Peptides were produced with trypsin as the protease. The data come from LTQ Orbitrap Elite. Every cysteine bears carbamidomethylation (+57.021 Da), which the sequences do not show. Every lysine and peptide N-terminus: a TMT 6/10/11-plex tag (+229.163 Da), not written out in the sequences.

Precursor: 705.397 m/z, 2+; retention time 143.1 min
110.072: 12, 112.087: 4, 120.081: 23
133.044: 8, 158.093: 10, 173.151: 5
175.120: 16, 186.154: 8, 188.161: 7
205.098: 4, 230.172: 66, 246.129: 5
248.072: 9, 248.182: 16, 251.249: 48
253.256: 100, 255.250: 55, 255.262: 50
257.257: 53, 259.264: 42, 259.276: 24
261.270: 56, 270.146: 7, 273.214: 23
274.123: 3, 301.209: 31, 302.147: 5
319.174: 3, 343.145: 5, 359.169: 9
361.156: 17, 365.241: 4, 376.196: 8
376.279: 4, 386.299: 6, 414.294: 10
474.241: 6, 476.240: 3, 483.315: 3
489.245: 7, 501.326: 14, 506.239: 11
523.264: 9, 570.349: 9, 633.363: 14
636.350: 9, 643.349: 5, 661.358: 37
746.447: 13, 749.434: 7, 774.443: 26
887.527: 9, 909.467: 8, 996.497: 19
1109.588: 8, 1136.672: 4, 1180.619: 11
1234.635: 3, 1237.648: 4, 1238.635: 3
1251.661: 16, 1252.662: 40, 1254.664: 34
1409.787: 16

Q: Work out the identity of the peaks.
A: 175.120 -> y1 +R; 319.174 -> y3 +GS; 376.196 -> y4 +G; 523.264 -> y5 +F; 636.350 -> y6 +L; 749.434 -> y7 +L; 909.467 -> y8 +C; 996.497 -> y9 +S; 1109.588 -> y10 +I; 301.209 -> b1 +A; 414.294 -> b2 +I; 501.326 -> b3 +S; 661.358 -> b4 +C; 774.443 -> b5 +L; 887.527 -> b6 +L; 158.093 -> y1-17; 302.147 -> y3-17; 359.169 -> y4-17; 506.239 -> y5-17; 483.315 -> b3-18; 643.349 -> b4-18; 273.214 -> a1; 386.299 -> a2; 633.363 -> a4; 746.447 -> a5; 1409.787 -> precursor; 343.145 -> internal ISC-18; 361.156 -> internal ISC; 474.241 -> internal ISCL; 112.087 -> Imm-R-17; 120.081 -> Imm-F; 133.044 -> Imm-C(cam); 230.172 -> tag ion

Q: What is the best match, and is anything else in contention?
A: AISCLLFGGSR
How sure: confident
Other contenders: none in contention

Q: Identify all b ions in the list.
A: b1, b2, b3, b4, b5 and b6.

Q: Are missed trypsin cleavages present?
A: No site was missed.

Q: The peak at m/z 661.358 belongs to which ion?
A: The peak at m/z 661.358 is b4: the first 4 residues (AISC), charge 1+.

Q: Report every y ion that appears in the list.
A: y1, y3, y4, y5, y6, y7, y8, y9 and y10.